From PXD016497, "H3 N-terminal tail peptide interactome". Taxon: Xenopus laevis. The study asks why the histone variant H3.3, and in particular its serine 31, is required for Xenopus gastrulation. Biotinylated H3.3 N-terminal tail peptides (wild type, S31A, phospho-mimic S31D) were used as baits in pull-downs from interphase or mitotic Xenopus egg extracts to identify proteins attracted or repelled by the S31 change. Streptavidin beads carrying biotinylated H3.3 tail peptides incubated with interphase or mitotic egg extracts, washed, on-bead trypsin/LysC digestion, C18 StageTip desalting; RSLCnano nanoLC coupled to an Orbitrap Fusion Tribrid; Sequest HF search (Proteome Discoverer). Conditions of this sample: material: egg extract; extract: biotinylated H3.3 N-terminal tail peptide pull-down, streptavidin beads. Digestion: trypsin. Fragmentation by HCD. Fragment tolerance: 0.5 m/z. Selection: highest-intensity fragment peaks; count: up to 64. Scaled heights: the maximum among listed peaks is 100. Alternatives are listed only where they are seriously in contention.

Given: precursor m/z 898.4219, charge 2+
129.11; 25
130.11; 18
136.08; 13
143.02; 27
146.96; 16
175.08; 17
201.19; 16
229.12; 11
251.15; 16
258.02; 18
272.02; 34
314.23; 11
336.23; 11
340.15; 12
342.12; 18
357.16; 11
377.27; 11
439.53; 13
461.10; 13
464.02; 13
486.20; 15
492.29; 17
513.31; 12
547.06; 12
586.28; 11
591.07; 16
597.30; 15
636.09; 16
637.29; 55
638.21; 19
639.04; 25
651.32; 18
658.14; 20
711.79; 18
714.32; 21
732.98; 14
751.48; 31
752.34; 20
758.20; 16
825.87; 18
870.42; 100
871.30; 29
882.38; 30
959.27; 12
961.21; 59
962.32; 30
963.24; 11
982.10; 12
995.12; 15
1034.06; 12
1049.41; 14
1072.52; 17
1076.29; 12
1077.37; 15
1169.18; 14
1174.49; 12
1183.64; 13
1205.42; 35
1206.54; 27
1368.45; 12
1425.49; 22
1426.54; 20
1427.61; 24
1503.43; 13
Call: AAEVGYEDPINPTYEK
Estimated probability: 99%
Mods: none | Formula: C80H118N18O29 | Precursor error: -1.1 ppm | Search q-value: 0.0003 | Measured neutral mass: 1794.829 Da | Order not shown by the fragments: P9-I10, P12-E15
Fragment matches: 129.11 [y1-H2O], 136.08 [Y immonium], 143.02 [b2], 146.96 [y1], 258.02 [y2-H2O], 272.02 [b3], 591.07 [b6], 637.29 [y5], 638.21 [y5 isotope], 751.48 [y6], 752.34 [y6 isotope], 961.21 [y8], 962.32 [y8 isotope], 1076.29 [y9], 1205.42 [y10], 1206.54 [y10 isotope], 1368.45 [y11], 1425.49 [y12], 1426.54 [y12 isotope], 1503.43 [b14-NH3]